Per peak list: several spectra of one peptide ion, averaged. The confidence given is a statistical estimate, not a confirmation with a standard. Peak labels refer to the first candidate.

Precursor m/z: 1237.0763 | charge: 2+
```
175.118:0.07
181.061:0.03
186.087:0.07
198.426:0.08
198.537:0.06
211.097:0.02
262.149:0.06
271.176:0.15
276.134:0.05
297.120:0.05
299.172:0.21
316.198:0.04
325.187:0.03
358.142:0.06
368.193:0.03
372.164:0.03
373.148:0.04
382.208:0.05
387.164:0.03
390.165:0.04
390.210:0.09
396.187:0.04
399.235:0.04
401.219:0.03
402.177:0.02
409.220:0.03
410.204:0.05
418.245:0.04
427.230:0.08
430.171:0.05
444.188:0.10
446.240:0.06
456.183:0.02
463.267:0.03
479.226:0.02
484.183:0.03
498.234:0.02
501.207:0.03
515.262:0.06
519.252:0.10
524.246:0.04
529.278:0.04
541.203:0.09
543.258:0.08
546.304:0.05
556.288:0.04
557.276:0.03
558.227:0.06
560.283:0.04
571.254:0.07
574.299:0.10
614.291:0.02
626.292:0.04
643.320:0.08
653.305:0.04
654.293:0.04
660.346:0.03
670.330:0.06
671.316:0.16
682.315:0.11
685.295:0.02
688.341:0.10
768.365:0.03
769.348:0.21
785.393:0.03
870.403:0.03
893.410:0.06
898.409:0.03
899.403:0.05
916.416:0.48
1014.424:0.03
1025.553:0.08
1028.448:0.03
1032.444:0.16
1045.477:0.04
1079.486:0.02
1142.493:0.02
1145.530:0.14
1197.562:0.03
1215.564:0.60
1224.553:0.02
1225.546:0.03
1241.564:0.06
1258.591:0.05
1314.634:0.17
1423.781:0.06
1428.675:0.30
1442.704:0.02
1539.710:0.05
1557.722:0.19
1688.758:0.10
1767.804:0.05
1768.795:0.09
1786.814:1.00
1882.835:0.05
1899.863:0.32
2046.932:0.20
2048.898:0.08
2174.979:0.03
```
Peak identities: 175.12 y1 +R; 262.15 y2 +S; 390.21 y3 +Q; 519.25 y4 +E; 682.32 y5 +Y; 769.35 y6 +S; 1215.56 y10; 1314.63 y11 +V; 1428.68 y12 +N; 1688.76 y14 +ME; 893.41 y15^2+ +P; 1899.86 y16 +N; 2046.93 y17 +F; 2174.98 y18 +Q; 186.09 b3 +GAG; 299.17 b4 +L; 427.23 b5 +Q; 574.30 b6 +F; 688.34 b7 +N; 785.39 b8 +P; 1045.48 b10 +ME; 1258.59 b12 +NV; 1442.70 b14 +AL; 1014.42 y8-17; 1197.56 y10-18; 1767.80 y15-18; 1768.80 y15-17; 1882.84 y16-17; 1079.49 y18-17^2+; 409.22 b5-18; 410.20 b5-17; 556.29 b6-18; 557.28 b6-17; 670.33 b7-18; 671.32 b7-17; 768.37 b8-17; 899.40 b9-17; 1028.45 b10-17; 1142.49 b11-17; 1241.56 b12-17; 271.18 a4; 399.24 a5; 546.30 a6; 660.35 a7; 276.13 internal-QF; 358.14 internal-PME; 446.24 internal-GLQF; 571.25 internal-PMENV
Shortlist:
1. GAGLQFNPMENVALDFSYEQSR (99%)
Share of listed intensity explained: 53%
Backbone bonds with an ion: 16 of 21
Taxon: Escherichia coli

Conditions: Organism(s): Escherichia coli. These are HCD spectra.